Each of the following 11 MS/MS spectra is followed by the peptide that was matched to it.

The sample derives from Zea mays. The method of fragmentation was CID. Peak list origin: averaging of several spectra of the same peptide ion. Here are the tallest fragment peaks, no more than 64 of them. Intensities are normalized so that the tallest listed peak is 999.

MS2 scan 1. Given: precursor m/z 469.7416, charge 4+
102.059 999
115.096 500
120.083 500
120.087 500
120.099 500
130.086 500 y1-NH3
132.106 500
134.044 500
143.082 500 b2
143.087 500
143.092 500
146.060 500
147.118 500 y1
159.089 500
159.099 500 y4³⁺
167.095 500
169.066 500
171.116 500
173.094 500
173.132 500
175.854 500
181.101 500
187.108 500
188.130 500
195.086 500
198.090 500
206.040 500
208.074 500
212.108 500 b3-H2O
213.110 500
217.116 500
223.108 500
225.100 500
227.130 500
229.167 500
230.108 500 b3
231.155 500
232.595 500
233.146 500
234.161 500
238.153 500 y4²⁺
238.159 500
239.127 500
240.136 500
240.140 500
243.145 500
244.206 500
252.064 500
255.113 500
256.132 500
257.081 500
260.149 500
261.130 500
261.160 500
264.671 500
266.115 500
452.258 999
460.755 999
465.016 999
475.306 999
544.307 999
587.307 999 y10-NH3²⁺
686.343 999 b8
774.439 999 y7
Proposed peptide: AASAKDAAWETVEAAKEK
Confidence: 90%
Not ruled out: n/a
Chemical formula: C81H130N22O29 | Calculated mass: 1874.9374 Da | Matched intensity: 18%

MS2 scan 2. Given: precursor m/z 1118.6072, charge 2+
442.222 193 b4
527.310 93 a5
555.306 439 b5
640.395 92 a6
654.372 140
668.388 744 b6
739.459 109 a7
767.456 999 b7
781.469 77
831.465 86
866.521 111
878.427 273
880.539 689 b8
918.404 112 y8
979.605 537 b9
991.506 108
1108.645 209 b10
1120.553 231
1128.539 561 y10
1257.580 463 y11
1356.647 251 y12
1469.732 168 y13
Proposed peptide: ALQELLVLVEPIDNANDLEK
Confidence: 90%
Not ruled out: n/a
Chemical formula: C99H166N24O34 | Calculated mass: 2235.1998 Da | Matched intensity: 85%

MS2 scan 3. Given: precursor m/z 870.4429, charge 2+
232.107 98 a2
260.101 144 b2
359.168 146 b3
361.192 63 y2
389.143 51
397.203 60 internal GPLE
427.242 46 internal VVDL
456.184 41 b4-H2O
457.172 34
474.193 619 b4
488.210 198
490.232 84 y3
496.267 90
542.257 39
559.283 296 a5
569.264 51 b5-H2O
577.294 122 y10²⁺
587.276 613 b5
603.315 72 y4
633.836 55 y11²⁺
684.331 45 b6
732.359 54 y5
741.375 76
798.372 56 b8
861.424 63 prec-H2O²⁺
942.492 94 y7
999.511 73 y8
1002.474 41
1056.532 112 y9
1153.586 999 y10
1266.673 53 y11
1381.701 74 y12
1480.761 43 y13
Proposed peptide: C(+57.02)VVDLPGGPLEIEWR
Confidence: 99%
Not ruled out: n/a
Chemical formula: C78H122N20O23S | Calculated mass: 1738.8712 Da | Matched intensity: 89%

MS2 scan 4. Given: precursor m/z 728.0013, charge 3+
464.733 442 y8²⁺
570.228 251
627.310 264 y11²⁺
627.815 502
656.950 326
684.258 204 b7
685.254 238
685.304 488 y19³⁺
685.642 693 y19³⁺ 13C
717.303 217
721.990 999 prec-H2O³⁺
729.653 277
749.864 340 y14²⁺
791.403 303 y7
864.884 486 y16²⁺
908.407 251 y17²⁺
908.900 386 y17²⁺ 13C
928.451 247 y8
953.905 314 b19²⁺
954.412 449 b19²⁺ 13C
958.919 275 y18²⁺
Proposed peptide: AGHTSDDGSTPEVHSTIVDEK
Confidence: 90%
Not ruled out: n/a
Chemical formula: C89H140N26O38 | Calculated mass: 2180.9822 Da | Matched intensity: 77%

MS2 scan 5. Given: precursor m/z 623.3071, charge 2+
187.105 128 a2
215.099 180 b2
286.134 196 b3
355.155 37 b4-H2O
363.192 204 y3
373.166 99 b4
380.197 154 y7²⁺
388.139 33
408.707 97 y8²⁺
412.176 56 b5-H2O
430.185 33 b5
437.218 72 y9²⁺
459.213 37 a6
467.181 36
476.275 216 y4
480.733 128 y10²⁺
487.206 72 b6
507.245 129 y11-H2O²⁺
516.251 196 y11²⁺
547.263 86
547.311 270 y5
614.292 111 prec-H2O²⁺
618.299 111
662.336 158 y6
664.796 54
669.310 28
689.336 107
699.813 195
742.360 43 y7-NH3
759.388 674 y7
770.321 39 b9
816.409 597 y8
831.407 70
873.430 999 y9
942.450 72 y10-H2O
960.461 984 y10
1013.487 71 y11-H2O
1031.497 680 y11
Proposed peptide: DVASGGPDALSTR
Confidence: 99%
Not ruled out: n/a
Chemical formula: C50H84N16O21 | Calculated mass: 1244.5997 Da | Matched intensity: 90%

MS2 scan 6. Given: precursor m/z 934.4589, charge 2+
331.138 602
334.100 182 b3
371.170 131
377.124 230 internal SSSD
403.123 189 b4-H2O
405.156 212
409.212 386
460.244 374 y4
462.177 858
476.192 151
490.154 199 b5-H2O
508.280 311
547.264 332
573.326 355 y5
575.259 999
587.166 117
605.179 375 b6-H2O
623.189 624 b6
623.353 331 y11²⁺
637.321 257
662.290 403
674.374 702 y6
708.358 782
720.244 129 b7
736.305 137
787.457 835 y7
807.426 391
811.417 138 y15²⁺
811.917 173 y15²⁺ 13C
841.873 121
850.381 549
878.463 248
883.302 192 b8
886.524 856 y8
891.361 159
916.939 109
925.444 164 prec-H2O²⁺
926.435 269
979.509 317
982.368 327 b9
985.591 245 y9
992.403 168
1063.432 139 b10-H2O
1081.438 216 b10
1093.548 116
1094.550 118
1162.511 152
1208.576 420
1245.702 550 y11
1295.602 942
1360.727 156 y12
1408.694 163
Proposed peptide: DMSSSDPYVVLTLGQQK
Confidence: 99%
Not ruled out: n/a
Chemical formula: C80H130N20O29S | Calculated mass: 1866.9033 Da | Matched intensity: 44%

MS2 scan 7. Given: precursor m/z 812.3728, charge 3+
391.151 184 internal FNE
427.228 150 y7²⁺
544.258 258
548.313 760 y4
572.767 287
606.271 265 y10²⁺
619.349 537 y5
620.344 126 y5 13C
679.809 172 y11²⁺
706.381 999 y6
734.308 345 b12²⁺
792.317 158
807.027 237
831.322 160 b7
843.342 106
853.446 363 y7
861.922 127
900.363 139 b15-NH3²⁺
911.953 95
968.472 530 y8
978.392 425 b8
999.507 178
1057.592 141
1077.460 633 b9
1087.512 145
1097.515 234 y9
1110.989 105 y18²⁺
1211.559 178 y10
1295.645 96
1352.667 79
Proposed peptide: DVEDKDEFVFNEDFSAPLYR
Confidence: 99%
Not ruled out: n/a
Chemical formula: C110H155N25O38 | Calculated mass: 2434.0965 Da | Matched intensity: 77%

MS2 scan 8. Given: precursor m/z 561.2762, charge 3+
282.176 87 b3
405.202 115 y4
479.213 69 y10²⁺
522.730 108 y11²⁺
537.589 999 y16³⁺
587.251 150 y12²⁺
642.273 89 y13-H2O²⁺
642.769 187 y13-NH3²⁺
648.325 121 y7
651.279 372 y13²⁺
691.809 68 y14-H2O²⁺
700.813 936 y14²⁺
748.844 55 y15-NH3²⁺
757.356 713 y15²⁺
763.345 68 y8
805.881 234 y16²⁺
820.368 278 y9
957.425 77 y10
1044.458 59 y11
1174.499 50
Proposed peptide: APIVQESHGDSGVGSNK
Confidence: 99%
Not ruled out: n/a
Chemical formula: C69H112N22O27 | Calculated mass: 1680.8067 Da | Matched intensity: 99%

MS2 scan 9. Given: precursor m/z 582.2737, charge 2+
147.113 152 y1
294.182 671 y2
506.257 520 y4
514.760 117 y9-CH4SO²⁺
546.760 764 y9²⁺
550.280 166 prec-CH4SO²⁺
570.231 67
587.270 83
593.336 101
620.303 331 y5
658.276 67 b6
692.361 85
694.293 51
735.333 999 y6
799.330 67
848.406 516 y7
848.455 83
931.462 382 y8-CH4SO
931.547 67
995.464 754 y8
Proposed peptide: APM(+15.99)IDNPDFK
Confidence: 99%
Not ruled out: n/a
Chemical formula: C51H78N12O17S | Calculated mass: 1162.5329 Da | Matched intensity: 90%

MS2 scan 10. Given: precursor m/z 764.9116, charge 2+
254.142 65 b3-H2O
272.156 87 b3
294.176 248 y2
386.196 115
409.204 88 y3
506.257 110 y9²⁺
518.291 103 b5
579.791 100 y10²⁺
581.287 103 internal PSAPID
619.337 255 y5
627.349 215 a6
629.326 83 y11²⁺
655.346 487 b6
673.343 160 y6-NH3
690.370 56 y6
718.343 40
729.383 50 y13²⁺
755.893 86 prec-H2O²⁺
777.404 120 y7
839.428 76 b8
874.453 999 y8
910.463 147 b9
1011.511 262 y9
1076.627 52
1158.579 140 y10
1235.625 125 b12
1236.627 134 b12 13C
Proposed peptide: ALSVFHPSAPIDFK
Confidence: 99%
Not ruled out: n/a
Chemical formula: C73H109N17O19 | Calculated mass: 1527.8086 Da | Matched intensity: 95%

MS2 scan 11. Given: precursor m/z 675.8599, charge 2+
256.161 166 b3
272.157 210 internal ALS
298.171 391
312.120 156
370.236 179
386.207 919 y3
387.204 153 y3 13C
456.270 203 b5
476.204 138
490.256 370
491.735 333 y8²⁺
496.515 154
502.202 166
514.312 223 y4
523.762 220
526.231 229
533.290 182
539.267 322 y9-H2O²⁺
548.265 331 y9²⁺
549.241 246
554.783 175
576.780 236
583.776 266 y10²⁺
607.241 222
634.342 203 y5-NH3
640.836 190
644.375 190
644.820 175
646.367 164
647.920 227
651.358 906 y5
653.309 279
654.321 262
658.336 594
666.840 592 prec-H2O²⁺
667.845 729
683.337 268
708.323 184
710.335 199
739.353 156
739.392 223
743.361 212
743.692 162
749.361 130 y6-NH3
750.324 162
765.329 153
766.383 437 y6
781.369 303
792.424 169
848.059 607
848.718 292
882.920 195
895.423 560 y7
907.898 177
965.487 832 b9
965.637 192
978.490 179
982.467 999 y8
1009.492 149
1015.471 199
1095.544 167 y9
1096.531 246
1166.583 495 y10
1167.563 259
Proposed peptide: AIALSEDHKPNR
Confidence: 99%
Not ruled out: n/a
Chemical formula: C57H95N19O19 | Calculated mass: 1349.7052 Da | Matched intensity: 44%